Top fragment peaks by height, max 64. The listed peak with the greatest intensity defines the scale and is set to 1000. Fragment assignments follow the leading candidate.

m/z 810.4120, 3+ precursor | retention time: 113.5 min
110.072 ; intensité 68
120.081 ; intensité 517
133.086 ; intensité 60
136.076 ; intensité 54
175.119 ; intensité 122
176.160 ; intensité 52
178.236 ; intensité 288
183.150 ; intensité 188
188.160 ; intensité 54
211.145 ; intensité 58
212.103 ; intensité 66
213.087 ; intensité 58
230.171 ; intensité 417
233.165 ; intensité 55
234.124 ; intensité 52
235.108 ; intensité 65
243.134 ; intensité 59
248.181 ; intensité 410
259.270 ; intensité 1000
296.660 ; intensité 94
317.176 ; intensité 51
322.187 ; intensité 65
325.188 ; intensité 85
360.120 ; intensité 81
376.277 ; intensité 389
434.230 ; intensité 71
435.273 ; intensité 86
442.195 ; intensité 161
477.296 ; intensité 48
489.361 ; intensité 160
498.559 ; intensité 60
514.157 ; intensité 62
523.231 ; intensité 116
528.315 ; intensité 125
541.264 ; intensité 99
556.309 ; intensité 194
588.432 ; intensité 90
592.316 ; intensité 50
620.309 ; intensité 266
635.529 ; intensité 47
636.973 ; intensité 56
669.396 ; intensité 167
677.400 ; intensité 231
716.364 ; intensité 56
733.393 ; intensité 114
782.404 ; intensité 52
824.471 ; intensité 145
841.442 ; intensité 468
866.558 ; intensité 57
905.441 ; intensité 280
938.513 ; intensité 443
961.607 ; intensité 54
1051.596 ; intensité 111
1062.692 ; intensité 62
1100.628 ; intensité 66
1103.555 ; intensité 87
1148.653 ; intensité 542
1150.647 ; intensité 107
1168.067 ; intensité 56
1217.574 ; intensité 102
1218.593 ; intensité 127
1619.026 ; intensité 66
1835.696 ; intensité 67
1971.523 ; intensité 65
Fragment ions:
175.12  y1 +R
322.19  y2 +F
435.27  y3 +L
677.40  y5 +LE
824.47  y6 +F
938.51  y7 +N
1051.60  y8 +I
1148.65  y9 +P
434.23  b2 +(+229.16)-M(+15.99)G
620.31  b3 +W
733.39  b4 +L
905.44  b6 +GD
556.31  b3-CH4SO
669.40  b4-CH4SO
841.44  b6-CH4SO
592.32  a3
325.19  int. PIN
120.08  Imm-F
230.17  cleaved tag
First choice: (+229.16)-M(+15.99)GWLGDFNDPINFLELFR (confidence 0.99)
Precursor error: +2.2 ppm
Explained intensity: 45%
Backbone bonds with an ion: 12 of 17
Protein: Oligopeptide-binding protein OppA (oppA, P24141)
Organism: Bacillus subtilis
Residues whose order the peaks leave open: M1-G2, G5-D6, F7-D9, L14-E15

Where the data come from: The analysed material came from Bacillus subtilis PY79. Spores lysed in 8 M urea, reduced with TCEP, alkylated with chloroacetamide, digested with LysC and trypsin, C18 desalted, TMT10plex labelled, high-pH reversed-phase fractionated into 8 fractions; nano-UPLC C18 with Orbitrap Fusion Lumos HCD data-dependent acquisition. Conditions of this sample: strain: PY79; material: mature spores; extract: high pH reversed-phase peptide fraction; fraction: 7. Protein cleavage by trypsin.